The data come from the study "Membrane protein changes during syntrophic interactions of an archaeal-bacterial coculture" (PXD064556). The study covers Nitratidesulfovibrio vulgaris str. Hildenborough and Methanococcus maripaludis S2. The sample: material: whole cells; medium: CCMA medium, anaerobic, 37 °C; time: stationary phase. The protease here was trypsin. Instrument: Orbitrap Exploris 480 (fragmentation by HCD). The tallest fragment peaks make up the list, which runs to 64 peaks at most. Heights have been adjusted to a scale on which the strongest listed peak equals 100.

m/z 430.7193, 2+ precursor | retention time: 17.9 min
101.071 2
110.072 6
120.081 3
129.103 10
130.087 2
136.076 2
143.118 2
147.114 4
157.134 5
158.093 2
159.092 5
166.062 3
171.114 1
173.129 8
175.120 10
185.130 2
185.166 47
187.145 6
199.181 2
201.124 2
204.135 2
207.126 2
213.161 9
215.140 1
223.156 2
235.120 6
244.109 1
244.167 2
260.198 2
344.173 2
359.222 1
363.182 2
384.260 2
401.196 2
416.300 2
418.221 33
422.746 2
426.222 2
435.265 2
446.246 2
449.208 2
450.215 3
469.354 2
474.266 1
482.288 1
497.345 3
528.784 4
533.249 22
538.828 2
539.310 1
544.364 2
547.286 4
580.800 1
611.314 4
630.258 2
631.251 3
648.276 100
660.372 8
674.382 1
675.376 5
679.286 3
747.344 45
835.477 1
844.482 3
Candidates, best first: {"IVDDGWR": "99%"}
Mods: none | Elemental formula: C38H57N11O12 | Precursor error: +6.1 ppm | Explained intensity: 66% | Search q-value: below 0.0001 | From protein: ABC transporter, ATP-binding protein (DVU_3161, Q725I8) | Protein's organism: Nitratidesulfovibrio vulgaris | Measured neutral mass: 859.424 Da
Ions assigned:
158.093,y1-NH3
159.092,Imm-W
175.120,y1
185.166,a2
213.161,b2
244.109,int(GW)
344.173,y2-NH3
401.196,y3-NH3
418.221,y3
533.249,y4
631.251,y5-NH3
648.276,y5
747.344,y6